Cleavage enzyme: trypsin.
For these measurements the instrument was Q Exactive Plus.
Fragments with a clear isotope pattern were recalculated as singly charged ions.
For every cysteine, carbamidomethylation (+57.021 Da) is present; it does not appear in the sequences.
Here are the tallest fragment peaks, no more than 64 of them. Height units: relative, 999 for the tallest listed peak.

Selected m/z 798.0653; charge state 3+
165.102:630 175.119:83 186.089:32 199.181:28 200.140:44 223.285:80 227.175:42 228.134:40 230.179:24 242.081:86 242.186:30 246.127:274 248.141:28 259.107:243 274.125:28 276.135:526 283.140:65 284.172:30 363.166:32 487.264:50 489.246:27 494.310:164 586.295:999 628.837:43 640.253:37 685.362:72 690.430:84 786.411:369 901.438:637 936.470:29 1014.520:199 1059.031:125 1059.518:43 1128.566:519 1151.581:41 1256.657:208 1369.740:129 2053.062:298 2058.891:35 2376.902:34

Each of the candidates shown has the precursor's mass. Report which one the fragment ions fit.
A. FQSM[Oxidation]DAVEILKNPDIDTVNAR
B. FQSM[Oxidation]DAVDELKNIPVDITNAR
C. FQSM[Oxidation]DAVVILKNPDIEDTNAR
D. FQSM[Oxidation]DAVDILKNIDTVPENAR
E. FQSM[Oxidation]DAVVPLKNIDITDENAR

Answer: D

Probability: 99%
Marked peaks: 175.12 y1, 186.09 NA internal, 199.18 IL-CO internal, 200.14 NI-CO internal, 227.18 IL internal, 228.13 NI internal, 242.19 LK internal, 248.14 a2, 259.11 b2-NH3, 276.14 b2, 363.17 b3, 489.25 y4, 586.30 y5, 628.84 y11 2+, 685.36 y6, 786.41 y7, 901.44 y8, 1014.52 y9, 1059.03 y19 2+, 1128.57 y10, 1256.66 y11, 1369.74 y12, 2053.06 y19-CH4SO